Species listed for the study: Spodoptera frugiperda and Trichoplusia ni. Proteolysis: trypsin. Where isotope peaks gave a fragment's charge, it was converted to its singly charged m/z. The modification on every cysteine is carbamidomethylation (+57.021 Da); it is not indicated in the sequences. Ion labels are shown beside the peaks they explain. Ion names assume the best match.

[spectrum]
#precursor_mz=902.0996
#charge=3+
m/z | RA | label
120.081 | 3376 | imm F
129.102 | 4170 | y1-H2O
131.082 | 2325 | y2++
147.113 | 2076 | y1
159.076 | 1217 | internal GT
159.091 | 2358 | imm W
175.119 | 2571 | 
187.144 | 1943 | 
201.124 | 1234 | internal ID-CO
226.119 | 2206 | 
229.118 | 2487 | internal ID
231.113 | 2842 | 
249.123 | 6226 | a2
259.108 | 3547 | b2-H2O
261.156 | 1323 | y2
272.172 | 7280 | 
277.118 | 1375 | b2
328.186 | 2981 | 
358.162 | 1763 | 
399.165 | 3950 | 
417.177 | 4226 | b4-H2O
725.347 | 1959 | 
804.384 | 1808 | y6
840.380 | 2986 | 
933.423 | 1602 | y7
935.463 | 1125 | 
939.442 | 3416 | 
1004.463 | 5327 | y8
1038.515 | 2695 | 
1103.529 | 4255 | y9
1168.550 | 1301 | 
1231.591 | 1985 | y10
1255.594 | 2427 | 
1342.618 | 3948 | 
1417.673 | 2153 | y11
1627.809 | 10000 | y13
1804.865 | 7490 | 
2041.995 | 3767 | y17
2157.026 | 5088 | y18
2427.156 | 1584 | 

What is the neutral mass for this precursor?
Evaluating 3 × (m/z − 1.00728) gives 2703.277 Da.

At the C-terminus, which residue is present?
K = lysine.

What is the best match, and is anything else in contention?
EFGTIDGDNKPIWQVAEEREENK, probability 99%

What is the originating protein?
Kinesin light chain (LOC118267466, A0A9R0DNA2, Spodoptera frugiperda), residues 417 to 439; it is shared, with other genes numbering 2.